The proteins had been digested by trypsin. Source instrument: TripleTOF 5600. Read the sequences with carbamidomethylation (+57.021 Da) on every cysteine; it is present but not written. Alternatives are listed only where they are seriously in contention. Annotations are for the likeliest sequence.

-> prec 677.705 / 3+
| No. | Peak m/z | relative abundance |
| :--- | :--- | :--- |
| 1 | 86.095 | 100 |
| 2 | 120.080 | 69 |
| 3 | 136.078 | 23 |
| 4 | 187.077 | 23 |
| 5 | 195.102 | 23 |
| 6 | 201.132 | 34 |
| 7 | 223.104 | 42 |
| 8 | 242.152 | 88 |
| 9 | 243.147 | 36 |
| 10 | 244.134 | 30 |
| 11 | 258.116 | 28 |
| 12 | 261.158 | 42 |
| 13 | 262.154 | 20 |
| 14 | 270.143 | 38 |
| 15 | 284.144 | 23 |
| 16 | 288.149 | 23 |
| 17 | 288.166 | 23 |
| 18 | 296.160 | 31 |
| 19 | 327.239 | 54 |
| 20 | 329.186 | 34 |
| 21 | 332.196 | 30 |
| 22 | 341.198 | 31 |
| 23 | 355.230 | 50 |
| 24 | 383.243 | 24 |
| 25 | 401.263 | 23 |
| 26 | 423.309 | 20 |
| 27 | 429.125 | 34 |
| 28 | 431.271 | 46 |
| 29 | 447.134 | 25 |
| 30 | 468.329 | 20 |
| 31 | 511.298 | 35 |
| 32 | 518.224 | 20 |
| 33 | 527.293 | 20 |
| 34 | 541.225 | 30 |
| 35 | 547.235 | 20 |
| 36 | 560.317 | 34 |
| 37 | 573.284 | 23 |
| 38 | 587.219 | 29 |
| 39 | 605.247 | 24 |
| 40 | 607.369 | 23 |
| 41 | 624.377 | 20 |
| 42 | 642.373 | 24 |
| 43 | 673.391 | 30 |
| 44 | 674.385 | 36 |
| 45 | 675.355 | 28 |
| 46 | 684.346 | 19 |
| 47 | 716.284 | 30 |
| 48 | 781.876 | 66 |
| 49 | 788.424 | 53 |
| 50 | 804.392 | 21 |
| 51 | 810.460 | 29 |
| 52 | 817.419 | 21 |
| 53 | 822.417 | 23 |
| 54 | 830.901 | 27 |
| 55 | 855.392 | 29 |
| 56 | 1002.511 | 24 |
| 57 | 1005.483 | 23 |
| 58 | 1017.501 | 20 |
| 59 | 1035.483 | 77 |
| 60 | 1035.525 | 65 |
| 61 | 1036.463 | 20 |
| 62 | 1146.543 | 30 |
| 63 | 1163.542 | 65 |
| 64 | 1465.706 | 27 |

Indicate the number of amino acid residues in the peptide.
The peptide is 19 residues long.

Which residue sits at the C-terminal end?
K, lysine.

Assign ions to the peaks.
86.095 -> imm. L/I; 242.152 -> b3; 243.147 -> y2-H2O; 244.134 -> y2-NH3; 261.158 -> y2; 327.239 -> a4; 329.186 -> int(LQS); 332.196 -> y3; 355.230 -> b4; 431.271 -> y4; 468.329 -> b5; 560.317 -> y5; 624.377 -> b7-H2O; 642.373 -> b7; 673.391 -> y6; 788.424 -> y7; 1035.483 -> y9; 1163.542 -> y10

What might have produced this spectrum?
GAIILSSLLQSCDLEVANK
Reliability: almost certain
Also possible: none close

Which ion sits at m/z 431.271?
m/z: 431.271 | Ion: y4 | Description: the last 4 residues (VANK), charge 1+

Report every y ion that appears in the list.
y2, y3, y4, y5, y6, y7, y9 and y10.